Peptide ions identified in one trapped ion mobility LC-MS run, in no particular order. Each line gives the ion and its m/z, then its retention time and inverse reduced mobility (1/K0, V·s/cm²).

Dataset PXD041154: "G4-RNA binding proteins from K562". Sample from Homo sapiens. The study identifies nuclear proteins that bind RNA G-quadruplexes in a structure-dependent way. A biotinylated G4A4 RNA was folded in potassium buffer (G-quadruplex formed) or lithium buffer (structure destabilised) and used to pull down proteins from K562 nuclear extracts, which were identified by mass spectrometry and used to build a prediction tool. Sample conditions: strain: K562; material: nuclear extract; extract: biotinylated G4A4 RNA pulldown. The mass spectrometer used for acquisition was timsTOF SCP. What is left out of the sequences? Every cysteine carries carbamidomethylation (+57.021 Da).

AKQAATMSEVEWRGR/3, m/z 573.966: 15.9 min, 1/K0 0.841
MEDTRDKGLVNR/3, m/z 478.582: 9.4 min, 1/K0 0.757
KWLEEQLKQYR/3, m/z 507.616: 20.9 min, 1/K0 0.809
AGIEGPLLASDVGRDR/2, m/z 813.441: 23.6 min, 1/K0 1.104
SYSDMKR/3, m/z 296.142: 7.5 min, 1/K0 0.655
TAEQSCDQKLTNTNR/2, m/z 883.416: 8.9 min, 1/K0 1.029
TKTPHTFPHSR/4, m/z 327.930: 6.7 min, 1/K0 0.667
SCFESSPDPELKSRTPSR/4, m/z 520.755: 14.6 min, 1/K0 0.813
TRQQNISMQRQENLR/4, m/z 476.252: 11.3 min, 1/K0 0.791
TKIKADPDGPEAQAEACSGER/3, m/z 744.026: 13.0 min, 1/K0 0.878
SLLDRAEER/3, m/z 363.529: 16.2 min, 1/K0 0.688
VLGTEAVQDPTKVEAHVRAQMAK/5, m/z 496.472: 22.7 min, 1/K0 0.808
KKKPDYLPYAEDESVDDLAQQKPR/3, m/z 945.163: 20.3 min, 1/K0 0.975
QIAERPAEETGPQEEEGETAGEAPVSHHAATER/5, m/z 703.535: 13.6 min, 1/K0 0.932
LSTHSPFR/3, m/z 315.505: 13.7 min, 1/K0 0.654
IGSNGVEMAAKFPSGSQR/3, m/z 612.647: 19.7 min, 1/K0 0.889
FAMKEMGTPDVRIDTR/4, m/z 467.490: 22.3 min, 1/K0 0.824
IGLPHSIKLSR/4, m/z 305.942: 19.3 min, 1/K0 0.685
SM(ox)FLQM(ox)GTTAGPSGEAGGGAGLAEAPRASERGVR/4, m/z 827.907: 19.7 min, 1/K0 1.030
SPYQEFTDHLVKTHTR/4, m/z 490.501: 21.8 min, 1/K0 0.760
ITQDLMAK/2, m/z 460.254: 15.5 min, 1/K0 0.795
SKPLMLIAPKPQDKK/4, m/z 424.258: 14.6 min, 1/K0 0.724
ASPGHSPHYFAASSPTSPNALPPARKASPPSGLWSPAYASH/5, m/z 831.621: 23.1 min, 1/K0 1.019
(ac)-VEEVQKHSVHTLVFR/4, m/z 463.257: 23.3 min, 1/K0 0.798
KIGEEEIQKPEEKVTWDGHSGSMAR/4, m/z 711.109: 17.0 min, 1/K0 0.932
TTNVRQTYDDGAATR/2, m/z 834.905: 11.2 min, 1/K0 1.028
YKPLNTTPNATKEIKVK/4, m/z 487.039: 13.9 min, 1/K0 0.799
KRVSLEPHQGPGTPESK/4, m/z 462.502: 8.6 min, 1/K0 0.743
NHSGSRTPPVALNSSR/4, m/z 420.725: 10.0 min, 1/K0 0.759
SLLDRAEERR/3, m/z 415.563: 14.6 min, 1/K0 0.711
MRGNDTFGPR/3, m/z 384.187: 11.8 min, 1/K0 0.685
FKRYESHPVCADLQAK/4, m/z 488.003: 12.8 min, 1/K0 0.833
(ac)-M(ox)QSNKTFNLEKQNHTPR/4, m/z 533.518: 13.4 min, 1/K0 0.791
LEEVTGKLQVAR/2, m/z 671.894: 17.2 min, 1/K0 0.969
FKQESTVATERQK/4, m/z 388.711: 7.6 min, 1/K0 0.715
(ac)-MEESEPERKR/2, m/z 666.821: 9.8 min, 1/K0 0.934
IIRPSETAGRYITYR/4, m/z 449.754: 18.8 min, 1/K0 0.815
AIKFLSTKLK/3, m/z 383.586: 18.5 min, 1/K0 0.707
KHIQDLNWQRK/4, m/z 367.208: 12.0 min, 1/K0 0.686
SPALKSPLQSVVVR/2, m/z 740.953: 23.1 min, 1/K0 1.032
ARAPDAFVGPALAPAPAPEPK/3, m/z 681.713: 23.6 min, 1/K0 0.977
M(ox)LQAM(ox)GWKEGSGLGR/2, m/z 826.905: 18.2 min, 1/K0 1.061